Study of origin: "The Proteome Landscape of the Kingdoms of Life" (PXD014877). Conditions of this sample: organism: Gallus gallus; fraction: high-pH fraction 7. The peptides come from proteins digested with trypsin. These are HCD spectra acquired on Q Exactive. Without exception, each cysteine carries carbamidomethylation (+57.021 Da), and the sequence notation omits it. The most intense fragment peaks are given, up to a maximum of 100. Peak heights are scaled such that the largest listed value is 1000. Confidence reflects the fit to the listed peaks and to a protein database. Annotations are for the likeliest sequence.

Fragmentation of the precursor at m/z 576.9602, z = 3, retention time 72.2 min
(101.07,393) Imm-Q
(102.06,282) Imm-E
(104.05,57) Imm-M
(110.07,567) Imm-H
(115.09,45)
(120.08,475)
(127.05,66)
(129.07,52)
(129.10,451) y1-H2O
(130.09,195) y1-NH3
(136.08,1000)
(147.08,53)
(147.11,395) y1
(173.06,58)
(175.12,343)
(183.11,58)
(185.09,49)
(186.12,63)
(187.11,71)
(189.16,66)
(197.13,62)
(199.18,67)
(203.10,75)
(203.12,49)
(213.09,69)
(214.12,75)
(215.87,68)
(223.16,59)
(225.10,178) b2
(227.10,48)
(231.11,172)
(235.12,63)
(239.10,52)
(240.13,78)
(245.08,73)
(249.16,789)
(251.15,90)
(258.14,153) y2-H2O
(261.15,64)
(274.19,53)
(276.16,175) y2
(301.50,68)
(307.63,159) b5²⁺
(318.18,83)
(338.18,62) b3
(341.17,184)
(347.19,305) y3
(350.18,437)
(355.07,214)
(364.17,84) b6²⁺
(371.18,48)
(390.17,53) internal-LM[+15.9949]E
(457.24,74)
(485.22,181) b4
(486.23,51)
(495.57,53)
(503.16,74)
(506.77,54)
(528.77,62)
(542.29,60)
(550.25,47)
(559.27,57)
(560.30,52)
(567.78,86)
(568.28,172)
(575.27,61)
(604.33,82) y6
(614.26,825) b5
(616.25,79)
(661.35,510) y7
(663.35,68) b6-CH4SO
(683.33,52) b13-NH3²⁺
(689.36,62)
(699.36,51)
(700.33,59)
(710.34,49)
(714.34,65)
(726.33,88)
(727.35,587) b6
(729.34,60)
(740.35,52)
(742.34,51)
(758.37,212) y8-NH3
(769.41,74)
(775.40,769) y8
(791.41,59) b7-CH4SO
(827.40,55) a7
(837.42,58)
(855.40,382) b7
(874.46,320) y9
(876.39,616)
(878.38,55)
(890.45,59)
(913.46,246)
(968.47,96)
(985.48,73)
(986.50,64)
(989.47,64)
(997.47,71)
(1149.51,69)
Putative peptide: SHLM[+15.9949]EIQVNGGTVAEK
Match confidence: 99%
Lower-ranked matches: none found
Modifications: oxidation on M4
Calculated mass: 1727.8512 Da
Bond coverage: 12 of 15
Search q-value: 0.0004
Neutral mass: 1727.859 Da
Order taken from the database: S1-H2, G11-V13